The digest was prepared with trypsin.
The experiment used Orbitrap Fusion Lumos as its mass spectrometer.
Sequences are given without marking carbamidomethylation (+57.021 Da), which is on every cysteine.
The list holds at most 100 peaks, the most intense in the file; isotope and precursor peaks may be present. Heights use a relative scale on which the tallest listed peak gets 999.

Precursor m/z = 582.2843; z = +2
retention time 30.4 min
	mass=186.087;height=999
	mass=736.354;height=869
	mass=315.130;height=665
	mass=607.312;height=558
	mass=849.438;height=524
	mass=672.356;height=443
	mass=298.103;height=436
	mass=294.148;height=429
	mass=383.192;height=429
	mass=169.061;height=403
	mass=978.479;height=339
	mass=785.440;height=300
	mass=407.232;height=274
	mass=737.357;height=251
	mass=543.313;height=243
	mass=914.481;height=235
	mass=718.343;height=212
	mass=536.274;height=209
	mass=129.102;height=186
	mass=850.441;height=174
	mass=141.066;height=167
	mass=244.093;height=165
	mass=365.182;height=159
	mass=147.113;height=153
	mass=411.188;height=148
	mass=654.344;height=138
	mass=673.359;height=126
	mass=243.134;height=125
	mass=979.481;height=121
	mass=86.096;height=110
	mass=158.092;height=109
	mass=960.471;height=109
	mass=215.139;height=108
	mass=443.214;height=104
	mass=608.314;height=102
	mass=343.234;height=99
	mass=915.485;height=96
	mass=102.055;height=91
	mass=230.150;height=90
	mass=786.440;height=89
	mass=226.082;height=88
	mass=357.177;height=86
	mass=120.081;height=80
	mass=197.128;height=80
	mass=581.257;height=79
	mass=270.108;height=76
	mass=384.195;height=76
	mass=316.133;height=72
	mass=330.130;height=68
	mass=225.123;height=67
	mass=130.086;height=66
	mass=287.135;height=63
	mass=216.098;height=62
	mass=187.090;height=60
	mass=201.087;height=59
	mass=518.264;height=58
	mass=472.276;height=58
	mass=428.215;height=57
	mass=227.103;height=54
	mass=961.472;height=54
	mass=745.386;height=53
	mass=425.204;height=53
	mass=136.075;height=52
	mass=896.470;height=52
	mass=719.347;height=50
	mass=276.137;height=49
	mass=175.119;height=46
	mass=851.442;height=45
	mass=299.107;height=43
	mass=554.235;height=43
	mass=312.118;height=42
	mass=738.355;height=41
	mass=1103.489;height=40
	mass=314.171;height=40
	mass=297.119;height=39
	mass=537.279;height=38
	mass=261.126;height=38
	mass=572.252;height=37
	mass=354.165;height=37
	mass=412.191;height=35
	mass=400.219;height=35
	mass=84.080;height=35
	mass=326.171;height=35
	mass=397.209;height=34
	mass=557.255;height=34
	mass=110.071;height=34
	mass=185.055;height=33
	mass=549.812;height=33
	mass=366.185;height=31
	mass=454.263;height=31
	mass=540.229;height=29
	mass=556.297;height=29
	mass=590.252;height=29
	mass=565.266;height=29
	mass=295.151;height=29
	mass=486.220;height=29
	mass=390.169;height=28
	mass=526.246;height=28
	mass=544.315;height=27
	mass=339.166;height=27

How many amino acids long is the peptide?
10 residues long.

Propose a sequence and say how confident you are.
ANELEAEIM(ox)K [0.99]

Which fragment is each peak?
K-NH3 immonium	84.080
L/I immonium	86.096
E immonium	102.055
y(1)-H2O	129.102
y(1)-NH3	130.086
y(1)	147.113
a(2)	158.092
b(2)-NH3	169.061
b(2)	186.087
b(2) isotope	187.090
EA internal	201.087
EL-CO internal	215.139
NE-CO internal	216.098
EL-H2O internal	225.123
NE-H2O internal	226.082
y(2)-CH4SO	230.150
EL internal	243.134
NE internal	244.093
IM(ox) internal	261.126
y(2)-H2O	276.137
a(3)	287.135
y(2)	294.148
y(2) isotope	295.151
b(3)-H2O	297.119
b(3)-NH3	298.103
b(3)-NH3 isotope	299.107
EAE-H2O internal	312.118
LEA internal	314.171
b(3)	315.130
b(3) isotope	316.133
EAE internal	330.130
NEL-H2O internal	339.166
y(3)-CH4SO	343.234
NEL internal	357.177
EIM(ox) internal	390.169
a(4)	400.219
y(3)	407.232
b(4)-NH3	411.188
b(4)-NH3 isotope	412.191
b(4)	428.215
ELEA internal	443.214
y(4)-CH4SO	472.276
NELE internal	486.220
y(4)-H2O	518.264
y(4)	536.274
y(4) isotope	537.279
b(5)-NH3	540.229
y(5)-CH4SO	543.313
y(5)-CH4SO isotope	544.315
b(5)	557.255
y(5)	607.312
y(5) isotope	608.314
y(6)-CH4SO	672.356
y(6)-CH4SO isotope	673.359
y(6)-H2O	718.343
y(6)-H2O isotope	719.347
y(6)	736.354
y(6) isotope	737.357
y(6) 2nd isotope	738.355
y(7)-CH4SO	785.440
y(7)-CH4SO isotope	786.440
y(7)	849.438
y(7) isotope	850.441
y(7) 2nd isotope	851.442
y(8)-CH4SO	914.481
y(8)-CH4SO isotope	915.485
y(8)-H2O	960.471
y(8)-H2O isotope	961.472
y(8)	978.479
y(8) isotope	979.481

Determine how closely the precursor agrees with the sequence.
With a calculated m/z of 582.2843, the error comes to 0.0 ppm.

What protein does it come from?
Formimidoyltransferase-cyclodeaminase (PI172_0874, A0AAD1F717), residues 562 to 571; number of other genes with the same peptide: 2.

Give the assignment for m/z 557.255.
Identity of m/z 557.255: b(5) - the first 5 residues (ANELE), charge 1+.

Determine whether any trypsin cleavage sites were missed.
No.